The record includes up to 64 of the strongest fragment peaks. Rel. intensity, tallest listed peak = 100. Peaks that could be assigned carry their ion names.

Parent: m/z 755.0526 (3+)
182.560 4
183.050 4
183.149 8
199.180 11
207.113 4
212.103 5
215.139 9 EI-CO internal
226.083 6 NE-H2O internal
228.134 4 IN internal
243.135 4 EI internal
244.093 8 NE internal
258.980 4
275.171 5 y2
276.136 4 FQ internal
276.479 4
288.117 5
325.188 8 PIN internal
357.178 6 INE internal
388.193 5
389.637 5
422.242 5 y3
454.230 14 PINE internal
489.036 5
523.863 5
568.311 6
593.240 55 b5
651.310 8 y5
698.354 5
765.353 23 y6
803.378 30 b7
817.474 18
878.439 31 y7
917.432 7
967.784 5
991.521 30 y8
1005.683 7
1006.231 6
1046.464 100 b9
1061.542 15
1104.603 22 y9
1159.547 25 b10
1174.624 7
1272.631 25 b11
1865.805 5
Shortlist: {"M(+15.99)S(-18.01)FTQPINEILILNDNFQK": "45%", "M(+15.99)SFT(-18.01)QPINEILILNDNFQK": "35%"}
The fragments leave the site open.
Source protein: Nucleoporin NUP82 (NUP82, P40368); Protein positions: 479-497; Protein's organism: Saccharomyces cerevisiae; Observed mass: 2262.136 Da

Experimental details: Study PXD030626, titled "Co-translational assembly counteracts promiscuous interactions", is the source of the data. Sample organism: Saccharomyces cerevisiae. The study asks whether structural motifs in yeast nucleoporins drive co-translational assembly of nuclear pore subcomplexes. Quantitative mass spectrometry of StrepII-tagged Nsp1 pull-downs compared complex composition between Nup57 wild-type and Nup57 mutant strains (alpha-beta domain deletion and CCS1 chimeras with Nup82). Sample conditions: material: affinity pull-down eluate. The protease here was trypsin. Instrument = Orbitrap Fusion Lumos. Fragment peaks have been charge-reduced to 1+ wherever their charge could be determined.